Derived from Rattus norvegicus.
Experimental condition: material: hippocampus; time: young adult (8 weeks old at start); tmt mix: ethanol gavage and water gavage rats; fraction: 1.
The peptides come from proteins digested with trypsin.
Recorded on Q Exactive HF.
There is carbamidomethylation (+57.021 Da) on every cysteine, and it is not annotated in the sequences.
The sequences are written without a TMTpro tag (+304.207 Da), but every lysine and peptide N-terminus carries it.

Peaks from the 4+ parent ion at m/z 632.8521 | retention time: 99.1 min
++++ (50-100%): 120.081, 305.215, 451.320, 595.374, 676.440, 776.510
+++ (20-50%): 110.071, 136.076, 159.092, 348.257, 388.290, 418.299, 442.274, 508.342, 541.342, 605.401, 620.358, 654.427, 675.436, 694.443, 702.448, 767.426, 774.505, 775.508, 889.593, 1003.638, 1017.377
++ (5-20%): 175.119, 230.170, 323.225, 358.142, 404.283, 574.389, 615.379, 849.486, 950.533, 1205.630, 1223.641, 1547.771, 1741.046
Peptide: IGVGAM[+15.9949]TWSPLACGIVSGK
Confidence: firm
PTMs: oxidation on M6 | Mass error: +0.2 ppm | Explained intensity: 33% | Backbone bonds with an ion: 10 of 18 | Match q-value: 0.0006 | Source protein: Voltage-gated potassium channel subunit beta-2 (Kcnab2, P62483) | Observed mass: 2527.379 Da
Assignments: 451.32 y1 | 508.34 y2 | 595.37 y3 | 694.44 y4 | 418.30 b1 | 574.39 b3 | 702.45 b5 | 849.49 b6 | 950.53 b7 | 1223.64 b9 | 1205.63 b9-H2O | 159.09 immonium W | 305.22 tag ion